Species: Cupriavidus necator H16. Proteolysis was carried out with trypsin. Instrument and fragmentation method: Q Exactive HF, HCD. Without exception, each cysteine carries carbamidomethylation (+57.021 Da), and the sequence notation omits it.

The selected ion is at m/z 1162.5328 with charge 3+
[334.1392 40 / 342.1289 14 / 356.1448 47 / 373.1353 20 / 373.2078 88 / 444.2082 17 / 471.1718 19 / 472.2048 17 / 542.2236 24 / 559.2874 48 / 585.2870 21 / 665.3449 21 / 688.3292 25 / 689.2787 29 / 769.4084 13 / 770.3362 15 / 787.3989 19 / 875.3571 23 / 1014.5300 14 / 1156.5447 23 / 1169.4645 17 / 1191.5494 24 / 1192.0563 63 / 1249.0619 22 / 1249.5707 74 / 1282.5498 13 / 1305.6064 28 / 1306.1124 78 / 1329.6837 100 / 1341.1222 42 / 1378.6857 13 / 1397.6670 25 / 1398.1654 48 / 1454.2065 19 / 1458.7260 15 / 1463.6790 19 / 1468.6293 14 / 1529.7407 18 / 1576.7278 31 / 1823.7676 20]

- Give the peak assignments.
  373.2078 = y(3) +PEK, 559.2874 = y(4) +W, 688.3292 = y(5) +E, 787.3989 = y(6) +V, 1014.5300 = y(8) +NL, 1329.6837 = y(11) +PAF, 665.3449 = y(11) 2+, 1458.7260 = y(12) +E, 1156.5447 = y(19) 2+, 1192.0563 = y(20) 2+ +A, 1249.5707 = y(21) 2+ +D, 1306.1124 = y(22) 2+ +I, 1463.6790 = y(24) 2+ +EW, 1576.7278 = y(26) 2+ +PE, 334.1392 = b(3) +FAD, 689.2787 = b(6) +PEE, 875.3571 = b(7) +W, 542.2236 = b(5)-H2O, 342.1289 = int. DPE, 356.1448 = int. PEE, 471.1718 = int. DPEE, 770.3362 = int. PEEWID

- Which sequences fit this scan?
  FADPEEWIDAGFRDCFAEPAFNLVEWPEK [secure]